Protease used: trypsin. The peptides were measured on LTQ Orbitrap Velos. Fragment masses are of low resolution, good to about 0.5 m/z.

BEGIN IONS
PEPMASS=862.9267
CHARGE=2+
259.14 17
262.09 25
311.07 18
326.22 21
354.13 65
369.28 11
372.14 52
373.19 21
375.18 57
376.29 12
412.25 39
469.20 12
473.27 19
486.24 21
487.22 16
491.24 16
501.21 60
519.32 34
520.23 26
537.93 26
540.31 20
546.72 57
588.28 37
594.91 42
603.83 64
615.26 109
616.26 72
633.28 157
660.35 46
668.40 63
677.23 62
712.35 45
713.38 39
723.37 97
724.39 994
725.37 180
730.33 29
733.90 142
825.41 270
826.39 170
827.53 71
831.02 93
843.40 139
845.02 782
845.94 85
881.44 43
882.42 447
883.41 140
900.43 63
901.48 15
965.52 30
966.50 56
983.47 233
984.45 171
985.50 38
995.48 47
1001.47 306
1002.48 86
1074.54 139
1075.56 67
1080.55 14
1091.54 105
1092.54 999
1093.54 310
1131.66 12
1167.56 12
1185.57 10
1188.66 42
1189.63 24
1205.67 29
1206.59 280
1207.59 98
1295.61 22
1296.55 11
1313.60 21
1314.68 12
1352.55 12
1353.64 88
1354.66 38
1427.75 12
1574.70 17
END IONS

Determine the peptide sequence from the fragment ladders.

Precursor neutral mass is 1723.839 Da (m/z 862.9267, charge state 2+).

With water plus a proton (19.018) as the starting point, the y ladder from the C-terminus reads:
y? 412.25: +393.23 = an unread stretch
y? 540.31: +128.06 = K/Q
y? 724.39: +184.08 = possibly A + L/I, or P + S (order not shown)
y? 825.41: +101.02 = T
y? 882.42: +57.01 = G
y? 995.48: +113.06 = L/I
y? 1092.54: +97.06 = P
y? 1206.59: +114.05 = N
y? 1353.64: +147.05 = F
MH+ minus the last y ion: 371.21 = an unread stretch

We read the b series from the N-terminus, starting from a proton (1.007):
b? 372.14: +371.13 = an unread stretch
b? 519.32: +147.18 = F
b? 633.28: +113.96 = N
b? 730.33: +97.05 = P
b? 843.40: +113.07 = L/I
b? 900.43: +57.03 = G
b? 1001.47: +101.04 = T
b? 1185.57: +184.10 = possibly A + L/I, or P + S (order not shown)
b? 1313.60: +128.03 = K/Q
b? 1427.75: +114.15 = N
b? 1574.70: +146.95 = tentatively F, or M(+15.99)
Going from the last b ion to the whole peptide (MH+ minus water): 132.14 = an unread stretch

Combined: <371.13>FNPLGT<184.10>(K/Q)N<146.95><132.14>. These steps give only the mass of each gap. L = Leu or Ile.

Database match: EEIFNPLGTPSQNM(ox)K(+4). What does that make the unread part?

The gap of 371.13 is EEI, calculated 371.169.
The gap of 184.10 is PS, calculated 184.085.
The gap of 146.95 is M(ox), calculated 147.035.
The gap of 132.14 is K(+4), calculated 132.120.
The peptide's calculated mass is 1723.839 Da.

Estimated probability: 0.99
Fragment matches: 1092.54 [y10], 724.39 [y6], 882.42 [y8], 1093.54 [y10 M+1], 1001.47 [b9], 1206.59 [y11], 825.41 [y7], 983.47 [b9-H2O], 725.37 [y6 M+1], 633.28 [b5], 733.90 [y13^2], 843.40 [b7], 1074.54 [y10-H2O], 615.26 [b5-H2O], 1207.59 [y11 M+1], 1353.64 [y12], 1002.48 [b9 M+1], 354.13 [b3-H2O], 603.83 [y11^2], 900.43 [b8], 677.23 [y12^2], 501.21 [b4-H2O], 546.72 [y10^2], 372.14 [b3], 995.48 [y9], 712.35 [b6-H2O], 1188.66 [y11-H2O], 412.25 [y3], 1354.66 [y12 M+1], 519.32 [b4], 730.33 [b6], 1295.61 [b12-H2O], 1313.60 [b12], 540.31 [y4], 1574.70 [b14], 901.48 [b8 M+1], 1080.55 [b10-H2O], 1167.56 [b11-H2O], 1427.75 [b13], 1314.68 [b12 M+1], 1185.57 [b11]